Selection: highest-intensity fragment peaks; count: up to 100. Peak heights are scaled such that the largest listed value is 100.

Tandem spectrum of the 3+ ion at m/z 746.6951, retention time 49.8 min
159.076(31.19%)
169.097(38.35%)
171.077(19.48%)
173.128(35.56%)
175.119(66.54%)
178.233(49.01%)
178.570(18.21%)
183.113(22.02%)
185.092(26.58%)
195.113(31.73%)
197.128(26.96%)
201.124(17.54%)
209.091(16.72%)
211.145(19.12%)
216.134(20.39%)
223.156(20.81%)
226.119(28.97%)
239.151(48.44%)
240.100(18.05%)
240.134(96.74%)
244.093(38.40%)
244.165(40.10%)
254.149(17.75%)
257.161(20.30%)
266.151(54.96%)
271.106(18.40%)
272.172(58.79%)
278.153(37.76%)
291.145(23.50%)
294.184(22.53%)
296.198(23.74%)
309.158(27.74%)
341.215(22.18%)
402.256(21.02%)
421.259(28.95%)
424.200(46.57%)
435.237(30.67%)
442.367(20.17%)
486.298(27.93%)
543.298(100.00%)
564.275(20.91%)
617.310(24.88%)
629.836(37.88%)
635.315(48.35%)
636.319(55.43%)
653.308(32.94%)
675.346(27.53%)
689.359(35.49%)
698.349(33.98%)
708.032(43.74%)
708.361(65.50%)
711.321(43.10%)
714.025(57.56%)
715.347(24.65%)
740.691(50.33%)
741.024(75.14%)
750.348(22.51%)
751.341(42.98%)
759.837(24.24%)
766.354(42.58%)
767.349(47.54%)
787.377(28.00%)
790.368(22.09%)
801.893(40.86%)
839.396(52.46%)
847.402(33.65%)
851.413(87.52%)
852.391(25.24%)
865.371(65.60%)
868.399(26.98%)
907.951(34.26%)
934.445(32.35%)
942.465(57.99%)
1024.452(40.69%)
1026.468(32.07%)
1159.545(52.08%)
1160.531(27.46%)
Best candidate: QKS[+79.9663]IGAAEDDRPYLAPPAMK - high, 90%
Modified residues: phosphorylation on S3; Formula: C94H153N26O33PS; Calculated monoisotopic mass: 2237.0552 Da; Mass error: +3.7 ppm; Intensity explained: 32%; From protein: SH3 and multiple ankyrin repeat domains protein 1 (Shank1, D3YZU1); Position in protein: 896-915; Residues whose order the peaks leave open: Q1-K2, G5-A6, A7-E8, D10-A15, P16-A18, M19-K20
Assigned peaks: [(239.151, "b2-H2O"), (240.134, "b2-NH3"), (257.161, "b2"), (266.151, "internal APP"), (278.153, "y2"), (543.298, "y5"), (629.836, "y11++"), (714.025, "p-H3PO4+++"), (740.691, "p-H2O+++"), (741.024, "p-NH3+++"), (787.377, "y14++"), (839.396, "b15-H2O++"), (851.413, "y16++"), (865.371, "b8"), (907.951, "y17++"), (942.465, "y18-H3PO4++")]

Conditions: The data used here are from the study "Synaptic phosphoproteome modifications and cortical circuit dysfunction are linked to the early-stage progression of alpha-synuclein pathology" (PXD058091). This one is from Mus musculus. Sample details: strain: C57; material: sensorimotor cortex homogenate; treatment: monomeric alpha-synuclein (control); time: 3 months post-injection; extract: phosphopeptide enrichment (PolyMAC). Protease used: trypsin. Instrument = Orbitrap Fusion Lumos; fragmentation = HCD.